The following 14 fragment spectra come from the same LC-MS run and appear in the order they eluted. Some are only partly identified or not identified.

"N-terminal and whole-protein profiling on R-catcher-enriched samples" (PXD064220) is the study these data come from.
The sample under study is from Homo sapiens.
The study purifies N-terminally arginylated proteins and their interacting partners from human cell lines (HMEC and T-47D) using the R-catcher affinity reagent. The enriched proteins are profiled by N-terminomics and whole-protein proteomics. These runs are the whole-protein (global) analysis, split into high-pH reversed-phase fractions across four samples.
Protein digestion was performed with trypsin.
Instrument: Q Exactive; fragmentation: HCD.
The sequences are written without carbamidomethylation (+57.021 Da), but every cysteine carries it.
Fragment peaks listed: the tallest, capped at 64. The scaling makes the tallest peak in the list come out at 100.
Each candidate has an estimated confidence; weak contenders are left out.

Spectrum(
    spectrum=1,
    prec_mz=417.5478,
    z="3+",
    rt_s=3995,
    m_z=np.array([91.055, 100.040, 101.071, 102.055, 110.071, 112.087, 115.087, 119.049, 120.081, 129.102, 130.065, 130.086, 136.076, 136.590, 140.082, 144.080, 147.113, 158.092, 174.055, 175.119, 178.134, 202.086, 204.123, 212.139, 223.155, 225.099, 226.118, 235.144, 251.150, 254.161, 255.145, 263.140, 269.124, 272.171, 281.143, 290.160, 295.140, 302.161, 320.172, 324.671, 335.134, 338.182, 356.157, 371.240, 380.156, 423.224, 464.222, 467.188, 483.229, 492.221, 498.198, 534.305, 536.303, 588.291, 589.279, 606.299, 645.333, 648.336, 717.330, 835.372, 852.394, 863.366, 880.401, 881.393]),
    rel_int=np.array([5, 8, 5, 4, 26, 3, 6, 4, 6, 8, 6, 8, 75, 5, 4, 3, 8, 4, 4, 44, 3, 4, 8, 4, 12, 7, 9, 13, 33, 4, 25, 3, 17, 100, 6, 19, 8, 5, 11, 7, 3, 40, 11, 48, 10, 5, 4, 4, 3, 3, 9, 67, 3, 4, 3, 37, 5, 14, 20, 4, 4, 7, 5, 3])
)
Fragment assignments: {"272.171": "y2+", "136.076": "immonium Y", "534.305": "y4+", "371.240": "y3+", "175.119": "y1+", "338.182": "b3+", "251.150": "b2+", "110.071": "immonium H", "255.145": "y2-NH3+", "717.330": "b7+", "235.144": "int. YV-CO", "223.155": "a2+", "320.172": "b3-H2O+", "380.156": "int. PD(-h2o)GQ", "295.140": "b6++", "863.366": "b8-NH3+", "136.590": "y2++", "880.401": "b8+", "645.333": "y5-NH3+", "101.071": "immonium Q", "158.092": "y1-NH3+", "254.161": "y2-H2O+", "852.394": "a8+", "112.087": "immonium R-NH3", "263.140": "int. YV"}
Interpretation: HLSPD(-h2o)GQYVPR, probability 0.75 or HLS(-h2o)PDGQYVPR, probability 0.10
Protein match: Anterior gradient protein 2 homolog (AGR2, O95994)
Species: Homo sapiens

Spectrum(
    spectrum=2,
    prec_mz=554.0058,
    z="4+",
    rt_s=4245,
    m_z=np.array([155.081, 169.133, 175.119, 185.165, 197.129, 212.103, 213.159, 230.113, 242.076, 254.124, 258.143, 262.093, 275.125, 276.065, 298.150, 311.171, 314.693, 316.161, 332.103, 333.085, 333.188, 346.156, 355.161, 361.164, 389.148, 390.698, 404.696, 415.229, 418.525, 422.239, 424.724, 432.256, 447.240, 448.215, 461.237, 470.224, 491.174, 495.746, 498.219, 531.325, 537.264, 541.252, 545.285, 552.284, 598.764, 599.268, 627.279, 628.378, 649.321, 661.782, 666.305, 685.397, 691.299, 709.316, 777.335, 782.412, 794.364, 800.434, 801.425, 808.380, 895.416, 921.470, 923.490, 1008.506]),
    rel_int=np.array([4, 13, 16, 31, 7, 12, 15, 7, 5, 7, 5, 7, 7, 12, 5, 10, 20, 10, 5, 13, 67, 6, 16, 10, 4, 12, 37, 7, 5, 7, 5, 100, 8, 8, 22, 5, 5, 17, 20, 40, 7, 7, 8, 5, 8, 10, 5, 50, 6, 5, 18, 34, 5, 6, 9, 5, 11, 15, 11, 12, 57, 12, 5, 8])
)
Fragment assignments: {"432.256": "y4+", "333.188": "y3+", "628.378": "y6+", "531.325": "y5+", "404.696": "b7++", "685.397": "y7+", "185.165": "int. VI-CO", "461.237": "b8++", "498.219": "b4+", "314.693": "y6++", "355.161": "b6++", "175.119": "y1+", "800.434": "y8+", "213.159": "int. VI", "169.133": "int. PV-CO", "333.085": "int. CDG", "921.470": "b8+", "212.103": "int. PN", "276.065": "int. CD", "808.380": "b7+", "311.171": "int. PNV", "599.268": "b10++ isotope", "316.161": "y3-NH3+", "598.764": "b10++", "197.129": "int. PV", "541.252": "b9++", "415.229": "y4-NH3+", "709.316": "b6+", "346.156": "b6-H2O++", "627.279": "b11++", "782.412": "y8-H2O+", "691.299": "b6-H2O+", "155.081": "int. GP", "389.148": "int. ICD"}
Interpretation: NM(ox)VHPNVICDGCN(deam)GPVVGTR, probability 0.75 or NM(ox)VHPNVICDGCNGPVVGTR picked at isotope +1, probability 0.15
Protein match: Sequestosome-1 (SQSTM1, Q13501)
Species: Homo sapiens

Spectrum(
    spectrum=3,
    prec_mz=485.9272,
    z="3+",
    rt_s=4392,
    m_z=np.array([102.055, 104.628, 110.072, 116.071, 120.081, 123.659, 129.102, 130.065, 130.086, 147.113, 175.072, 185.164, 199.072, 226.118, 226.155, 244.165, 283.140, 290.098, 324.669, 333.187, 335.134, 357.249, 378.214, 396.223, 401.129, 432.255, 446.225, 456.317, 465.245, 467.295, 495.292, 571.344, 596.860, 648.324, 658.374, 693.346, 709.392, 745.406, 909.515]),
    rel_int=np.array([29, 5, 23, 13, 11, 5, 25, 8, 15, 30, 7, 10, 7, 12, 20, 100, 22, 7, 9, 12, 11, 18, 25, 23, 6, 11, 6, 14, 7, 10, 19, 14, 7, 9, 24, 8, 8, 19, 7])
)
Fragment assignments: {"244.165": "y2+", "147.113": "y1+", "102.055": "immonium E", "129.102": "y1-H2O+", "378.214": "b4-H2O+", "658.374": "y6+", "396.223": "b4+", "283.140": "b3+", "226.155": "y2-H2O+", "745.406": "y7+", "495.292": "b5+", "357.249": "y3+", "130.086": "y1-NH3+", "571.344": "y5+", "456.317": "y4+", "467.295": "a5+", "175.072": "int. SS", "290.098": "int. SSD"}
Interpretation: D(-h2o)GKLVSESSDVLPK, probability 0.85 or something else, probability 0.15
Precursor error: -1.3 ppm
Intensity explained: 68%
Protein match: Keratin, type II cytoskeletal 8 (KRT8, P05787)
Species: Homo sapiens
Stretches of unproven order: D1-K3, S6-E7

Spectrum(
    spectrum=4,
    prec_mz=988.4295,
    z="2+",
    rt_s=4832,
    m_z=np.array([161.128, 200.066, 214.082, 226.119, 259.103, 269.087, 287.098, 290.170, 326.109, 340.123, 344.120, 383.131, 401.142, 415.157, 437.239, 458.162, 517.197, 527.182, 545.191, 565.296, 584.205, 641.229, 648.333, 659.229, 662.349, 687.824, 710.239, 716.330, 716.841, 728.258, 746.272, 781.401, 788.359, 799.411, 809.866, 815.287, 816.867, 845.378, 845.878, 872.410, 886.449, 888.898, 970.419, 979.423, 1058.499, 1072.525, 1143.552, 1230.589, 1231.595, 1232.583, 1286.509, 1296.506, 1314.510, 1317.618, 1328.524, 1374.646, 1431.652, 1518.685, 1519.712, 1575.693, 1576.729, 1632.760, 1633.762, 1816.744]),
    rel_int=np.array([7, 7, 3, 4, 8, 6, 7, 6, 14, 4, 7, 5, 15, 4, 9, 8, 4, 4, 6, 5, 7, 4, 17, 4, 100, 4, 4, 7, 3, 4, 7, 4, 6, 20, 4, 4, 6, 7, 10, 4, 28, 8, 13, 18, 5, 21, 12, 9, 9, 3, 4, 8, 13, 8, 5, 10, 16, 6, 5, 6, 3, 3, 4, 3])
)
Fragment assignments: {"979.423": "precursor-H2O++", "1431.652": "y12+", "401.142": "b5+", "326.109": "b4-H2O+", "1143.552": "y9-H2O+", "458.162": "b6+", "1317.618": "y11+", "259.103": "int. GSN", "716.330": "y12++", "344.120": "b4+", "1518.685": "y13+", "816.867": "y15++", "1575.693": "y14+", "788.359": "y14++", "545.191": "b7+", "383.131": "b5-H2O+", "517.197": "a7+", "1633.762": "y15+ isotope", "527.182": "b7-H2O+", "659.229": "b8+", "641.229": "b8-H2O+", "1816.744": "y17-NH3+", "1632.760": "y15+"}
Interpretation: (fo)-GGSNGGSNVGM(ox)EDGERPRR, probability 0.35 or something else, probability 0.65

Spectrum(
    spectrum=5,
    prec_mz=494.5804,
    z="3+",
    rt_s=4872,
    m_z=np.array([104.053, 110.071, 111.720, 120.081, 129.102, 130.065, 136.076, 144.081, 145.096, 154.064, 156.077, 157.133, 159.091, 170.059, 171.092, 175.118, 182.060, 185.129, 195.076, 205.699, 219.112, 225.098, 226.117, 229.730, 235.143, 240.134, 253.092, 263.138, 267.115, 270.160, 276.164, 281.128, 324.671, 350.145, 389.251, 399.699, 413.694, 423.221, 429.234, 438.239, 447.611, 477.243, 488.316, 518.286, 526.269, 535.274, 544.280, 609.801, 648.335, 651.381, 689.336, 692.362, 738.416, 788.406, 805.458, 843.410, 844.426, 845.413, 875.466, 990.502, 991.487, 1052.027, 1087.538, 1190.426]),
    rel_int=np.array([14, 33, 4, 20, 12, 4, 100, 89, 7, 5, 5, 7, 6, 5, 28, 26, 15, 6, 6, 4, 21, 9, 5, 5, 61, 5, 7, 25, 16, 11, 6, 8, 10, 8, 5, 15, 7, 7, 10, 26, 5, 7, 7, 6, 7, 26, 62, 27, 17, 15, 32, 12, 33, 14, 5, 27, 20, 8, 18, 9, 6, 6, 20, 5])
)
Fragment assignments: {"136.076": "immonium Y", "544.280": "y9++", "235.143": "a2+", "738.416": "y6+", "110.071": "immonium H", "609.801": "y10++", "535.274": "y9-H2O++", "175.118": "y1+", "438.239": "y7++", "263.138": "b2+", "1087.538": "y9+", "875.466": "y7+", "651.381": "y5+", "104.053": "immonium M", "429.234": "y7-H2O++", "225.098": "int. HS", "990.502": "y8+", "350.145": "int. PDH", "253.092": "int. DH", "488.316": "y4+", "389.251": "y3+"}
Interpretation: VYMPDHSYVTIR picked at isotope +1, probability 0.99
Intensity explained: 51%
Protein match: Rap guanine nucleotide exchange factor-like 1 (RAPGEFL1, Q9UHV5)
Species: Homo sapiens
Stretches of unproven order: V1-Y2, T10-I11

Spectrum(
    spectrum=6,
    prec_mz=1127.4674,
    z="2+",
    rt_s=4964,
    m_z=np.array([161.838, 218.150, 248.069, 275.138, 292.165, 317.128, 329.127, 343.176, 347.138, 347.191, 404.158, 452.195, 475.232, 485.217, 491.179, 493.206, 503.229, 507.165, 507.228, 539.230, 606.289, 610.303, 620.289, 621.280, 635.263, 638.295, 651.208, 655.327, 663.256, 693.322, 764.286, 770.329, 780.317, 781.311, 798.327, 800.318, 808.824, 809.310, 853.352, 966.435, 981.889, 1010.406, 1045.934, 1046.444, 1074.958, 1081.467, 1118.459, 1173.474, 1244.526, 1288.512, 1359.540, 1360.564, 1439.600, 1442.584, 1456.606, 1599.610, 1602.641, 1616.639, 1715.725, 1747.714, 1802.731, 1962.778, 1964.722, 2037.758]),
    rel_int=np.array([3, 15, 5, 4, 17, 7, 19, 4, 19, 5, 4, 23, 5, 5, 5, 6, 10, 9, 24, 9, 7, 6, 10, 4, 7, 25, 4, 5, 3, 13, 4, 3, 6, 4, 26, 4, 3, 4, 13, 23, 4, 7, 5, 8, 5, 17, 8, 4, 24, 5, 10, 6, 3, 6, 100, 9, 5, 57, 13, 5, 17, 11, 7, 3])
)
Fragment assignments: {"1456.606": "y12+", "1616.639": "y13+", "798.327": "b6+", "638.295": "b5+", "507.228": "y4+", "1244.526": "y10+", "966.435": "y8+", "452.195": "b3+", "347.138": "int. CSV", "329.127": "int. CSV-H2O", "292.165": "b2+", "1802.731": "y15+", "1081.467": "y9+", "218.150": "y2+", "1715.725": "y14+", "853.352": "y7+", "693.322": "y6+", "1962.778": "y16+", "1359.540": "y11+", "620.289": "b5-H2O+", "1599.610": "y13-NH3+", "539.230": "b4+", "507.165": "int. CSVC", "1118.459": "precursor-H2O++", "1046.444": "y17++ isotope", "606.289": "y5+", "1010.406": "b8+", "780.317": "b6-H2O+", "610.303": "a5+", "347.191": "y3+", "491.179": "int. PDYD", "475.232": "int. KCSV", "1747.714": "b14+", "248.069": "int. CS", "1045.934": "y17++", "981.889": "y16++", "1173.474": "b9+", "781.311": "b12++", "275.138": "b2-NH3+", "800.318": "y13-NH3++", "770.329": "a6+", "808.824": "y13++"}
Interpretation: YKCSVCPDYDLCSVCEGK(me), probability 0.40 or YKCSVCPDYDLCSVCE(me)GK, probability 0.25 or something else, probability 0.35

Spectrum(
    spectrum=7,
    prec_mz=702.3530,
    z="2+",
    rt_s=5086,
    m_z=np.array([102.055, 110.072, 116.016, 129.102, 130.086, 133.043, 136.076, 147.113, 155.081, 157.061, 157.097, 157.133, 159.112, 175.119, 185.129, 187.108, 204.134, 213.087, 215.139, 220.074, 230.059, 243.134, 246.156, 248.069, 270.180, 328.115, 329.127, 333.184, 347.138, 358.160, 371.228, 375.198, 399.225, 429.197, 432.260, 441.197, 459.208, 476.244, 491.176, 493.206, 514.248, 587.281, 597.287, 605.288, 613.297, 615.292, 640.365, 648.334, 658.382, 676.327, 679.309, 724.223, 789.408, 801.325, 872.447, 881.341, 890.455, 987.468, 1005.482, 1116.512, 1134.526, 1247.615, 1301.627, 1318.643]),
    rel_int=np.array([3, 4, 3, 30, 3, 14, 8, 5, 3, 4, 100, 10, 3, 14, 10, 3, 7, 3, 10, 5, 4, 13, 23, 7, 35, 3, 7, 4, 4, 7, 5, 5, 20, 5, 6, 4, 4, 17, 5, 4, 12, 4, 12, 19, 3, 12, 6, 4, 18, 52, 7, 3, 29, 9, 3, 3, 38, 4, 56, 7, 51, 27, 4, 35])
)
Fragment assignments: nothing assigned
Interpretation: unassigned

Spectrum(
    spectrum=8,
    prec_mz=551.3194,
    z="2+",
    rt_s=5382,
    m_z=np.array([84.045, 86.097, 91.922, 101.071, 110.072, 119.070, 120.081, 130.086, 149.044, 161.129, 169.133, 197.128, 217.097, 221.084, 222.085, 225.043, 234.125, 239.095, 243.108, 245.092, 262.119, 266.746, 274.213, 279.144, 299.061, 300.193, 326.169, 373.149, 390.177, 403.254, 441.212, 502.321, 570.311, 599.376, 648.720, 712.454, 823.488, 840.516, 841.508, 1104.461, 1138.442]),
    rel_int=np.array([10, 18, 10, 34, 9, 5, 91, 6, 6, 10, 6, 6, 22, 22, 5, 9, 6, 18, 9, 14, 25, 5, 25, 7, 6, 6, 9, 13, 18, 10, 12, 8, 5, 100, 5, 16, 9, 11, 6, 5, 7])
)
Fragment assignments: nothing assigned
Interpretation: not identified

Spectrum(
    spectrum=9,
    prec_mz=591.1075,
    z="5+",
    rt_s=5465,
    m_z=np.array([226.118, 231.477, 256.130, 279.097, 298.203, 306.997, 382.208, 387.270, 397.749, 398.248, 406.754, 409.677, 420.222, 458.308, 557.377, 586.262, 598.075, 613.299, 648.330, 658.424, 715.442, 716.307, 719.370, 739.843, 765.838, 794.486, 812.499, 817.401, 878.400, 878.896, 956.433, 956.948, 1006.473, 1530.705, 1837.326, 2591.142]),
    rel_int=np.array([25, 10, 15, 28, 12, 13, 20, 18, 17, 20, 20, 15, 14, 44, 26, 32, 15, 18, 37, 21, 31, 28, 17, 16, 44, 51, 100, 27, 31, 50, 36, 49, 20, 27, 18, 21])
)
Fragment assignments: {"812.499": "y8+", "794.486": "y8-H2O+", "878.896": "b15++ isotope", "458.308": "y4+", "765.838": "b12++", "956.433": "b17++", "878.400": "b15++", "715.442": "y7+", "279.097": "b2+", "716.307": "b11++", "557.377": "y5+", "226.118": "int. QP", "658.424": "y6+", "406.754": "y8++", "382.208": "int. GVQP", "398.248": "y8-H2O++ isotope", "387.270": "y3+", "397.749": "y8-H2O++", "256.130": "int. PGT"}
Interpretation: YDPHEHELICHVPAGVGVQPGTVALVR picked at isotope +1, probability 0.90
Intensity explained: 63%
Protein match: GrpE protein homolog 2, mitochondrial (GRPEL2, Q8TAA5)
Species: Homo sapiens
Stretches of unproven order: Y1-D2, P3-H11, P13-G15, V16-G17, V18-Q19, L25-R27

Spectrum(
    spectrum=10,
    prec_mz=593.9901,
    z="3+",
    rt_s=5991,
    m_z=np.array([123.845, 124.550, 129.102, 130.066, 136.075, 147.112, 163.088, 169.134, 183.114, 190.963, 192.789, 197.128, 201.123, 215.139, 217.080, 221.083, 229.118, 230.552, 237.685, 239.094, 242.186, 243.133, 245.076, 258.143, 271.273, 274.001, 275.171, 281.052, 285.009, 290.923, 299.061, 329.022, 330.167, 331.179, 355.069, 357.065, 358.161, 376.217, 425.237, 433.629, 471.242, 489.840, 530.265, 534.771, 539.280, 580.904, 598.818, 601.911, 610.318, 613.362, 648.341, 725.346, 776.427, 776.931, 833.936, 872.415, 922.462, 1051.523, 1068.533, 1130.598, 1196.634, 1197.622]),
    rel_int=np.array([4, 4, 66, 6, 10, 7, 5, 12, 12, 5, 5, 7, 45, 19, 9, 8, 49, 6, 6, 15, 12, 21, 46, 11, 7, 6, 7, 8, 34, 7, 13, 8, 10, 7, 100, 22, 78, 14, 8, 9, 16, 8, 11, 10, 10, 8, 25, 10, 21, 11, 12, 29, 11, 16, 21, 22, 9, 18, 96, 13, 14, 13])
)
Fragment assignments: nothing assigned
Interpretation: no peptide assigned

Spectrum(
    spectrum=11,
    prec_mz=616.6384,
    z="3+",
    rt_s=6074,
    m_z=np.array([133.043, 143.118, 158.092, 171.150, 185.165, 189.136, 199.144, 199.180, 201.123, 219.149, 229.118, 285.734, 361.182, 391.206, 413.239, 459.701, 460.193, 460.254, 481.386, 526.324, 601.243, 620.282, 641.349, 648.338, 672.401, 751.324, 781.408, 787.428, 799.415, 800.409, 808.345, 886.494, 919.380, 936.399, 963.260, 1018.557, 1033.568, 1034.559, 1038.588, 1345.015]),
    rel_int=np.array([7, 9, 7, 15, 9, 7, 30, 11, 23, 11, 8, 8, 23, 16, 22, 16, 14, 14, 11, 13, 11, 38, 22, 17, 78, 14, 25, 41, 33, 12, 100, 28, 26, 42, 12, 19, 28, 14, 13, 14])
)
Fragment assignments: {"808.345": "y7+", "936.399": "y8+", "620.282": "y5+", "799.415": "b8+", "919.380": "y8-NH3+", "781.408": "b8-H2O+", "361.182": "y3+", "201.123": "int. LD-CO", "641.349": "b6+", "413.239": "b4+", "459.701": "y8-H2O++", "751.324": "y6+", "460.193": "y8-NH3++", "460.254": "y4+", "526.324": "b5+", "185.165": "a2+", "229.118": "int. LD", "133.043": "immonium C(cam)", "158.092": "y1-NH3+"}
Interpretation: VIE(me)GLDTGLQGMCVGER, probability 0.85 or something else, probability 0.15
Precursor error: +0.9 ppm
Intensity explained: 53%
Protein match: Peptidyl-prolyl cis-trans isomerase FKBP10 (FKBP10, Q96AY3)
Species: Homo sapiens
Stretches of unproven order: V1-G4, T7-G8, G15-R17

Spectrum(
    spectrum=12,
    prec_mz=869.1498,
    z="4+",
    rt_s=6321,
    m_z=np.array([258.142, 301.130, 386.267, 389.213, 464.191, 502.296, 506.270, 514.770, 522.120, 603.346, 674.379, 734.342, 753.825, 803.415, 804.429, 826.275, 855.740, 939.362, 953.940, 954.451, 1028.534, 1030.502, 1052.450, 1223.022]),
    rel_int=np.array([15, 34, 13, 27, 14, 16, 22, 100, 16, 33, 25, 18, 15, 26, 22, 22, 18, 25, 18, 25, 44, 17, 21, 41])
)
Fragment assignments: {"514.770": "y10++", "1028.534": "y10+", "1223.022": "b21++", "301.130": "b2+", "603.346": "y6+", "389.213": "y4+", "803.415": "y8+", "674.379": "y7+", "939.362": "b7+", "826.275": "b6+", "1052.450": "b8+", "953.940": "y18++", "502.296": "y5+", "464.191": "b3+"}
Interpretation: YHYN(deam)CSLLDGTQLFTSHDYGAPQEATLGANK picked at isotope +1, probability 0.90
Intensity explained: 71%
Protein match: Peptidyl-prolyl cis-trans isomerase FKBP10 (FKBP10, Q96AY3)
Species: Homo sapiens
Stretches of unproven order: Y1-H2, N4-S6, D9-L13, F14-A21, P22-Q23, G28-K31

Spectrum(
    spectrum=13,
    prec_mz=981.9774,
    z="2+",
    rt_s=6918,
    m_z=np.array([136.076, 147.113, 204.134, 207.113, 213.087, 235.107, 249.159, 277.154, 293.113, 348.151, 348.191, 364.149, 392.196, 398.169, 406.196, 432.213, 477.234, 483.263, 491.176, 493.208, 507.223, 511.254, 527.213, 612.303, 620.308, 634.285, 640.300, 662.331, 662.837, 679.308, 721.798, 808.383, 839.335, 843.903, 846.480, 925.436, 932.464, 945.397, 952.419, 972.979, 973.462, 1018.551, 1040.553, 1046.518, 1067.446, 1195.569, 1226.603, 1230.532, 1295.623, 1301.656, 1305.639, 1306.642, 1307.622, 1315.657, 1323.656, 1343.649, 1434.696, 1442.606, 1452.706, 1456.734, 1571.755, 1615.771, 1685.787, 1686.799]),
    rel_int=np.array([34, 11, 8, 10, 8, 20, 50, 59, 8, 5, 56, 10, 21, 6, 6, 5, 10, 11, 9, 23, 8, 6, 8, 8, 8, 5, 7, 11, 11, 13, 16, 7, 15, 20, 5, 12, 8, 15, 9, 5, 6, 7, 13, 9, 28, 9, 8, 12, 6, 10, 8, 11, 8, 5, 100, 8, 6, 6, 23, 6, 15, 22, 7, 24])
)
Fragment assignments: {"1323.656": "y12+", "277.154": "b2+", "348.191": "b3+", "249.159": "a2+", "136.076": "immonium Y", "1686.799": "y15+", "1452.706": "y13+", "1615.771": "y14+", "392.196": "y3+", "843.903": "y15++", "235.107": "int. YA", "945.397": "b8+", "1571.755": "b14+", "925.436": "y16++", "1306.642": "y12-NH3+", "662.837": "y12++ isotope", "483.263": "a4+", "662.331": "y12++", "147.113": "y1+", "364.149": "int. AYE", "207.113": "int. YA-CO", "1305.639": "y12-H2O+", "1343.649": "b12+", "507.223": "y4+", "612.303": "a5+", "620.308": "y5+", "527.213": "int. YAYE", "293.113": "int. YE", "1226.603": "y11+", "1018.551": "y9+", "640.300": "b5+", "808.383": "b7+", "1685.787": "b15+", "511.254": "b4+", "1456.734": "b13+", "398.169": "int. YAY", "973.462": "precursor-NH3++", "1434.696": "y13-H2O+", "846.480": "y7+", "1315.657": "a12+", "972.979": "precursor-H2O++"}
Interpretation: LYAYEPADTALLLDNMK + a sodium ion in place of a proton (+21.982 Da) (site open), probability 0.90
Protein match: Anterior gradient protein 2 homolog (AGR2, O95994)
Species: Homo sapiens

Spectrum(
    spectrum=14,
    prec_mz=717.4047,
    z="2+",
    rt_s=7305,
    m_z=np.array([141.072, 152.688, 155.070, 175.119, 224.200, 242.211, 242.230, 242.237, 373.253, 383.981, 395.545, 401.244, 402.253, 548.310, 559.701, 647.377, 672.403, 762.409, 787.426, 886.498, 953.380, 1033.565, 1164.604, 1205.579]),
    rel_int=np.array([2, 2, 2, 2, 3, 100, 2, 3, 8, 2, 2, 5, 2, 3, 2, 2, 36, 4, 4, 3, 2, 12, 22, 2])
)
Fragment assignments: {"672.403": "y6+", "1164.604": "y10+", "1033.565": "y9+", "787.426": "y7+", "886.498": "y8+", "175.119": "y1+", "647.377": "b5+"}
Interpretation: RIMFVDPSLTVR, probability 0.90
Precursor error: +6.1 ppm
Intensity explained: 36%
Cleavage: one end was not made by the enzyme
Stretches of unproven order: R1-I2, P7-V11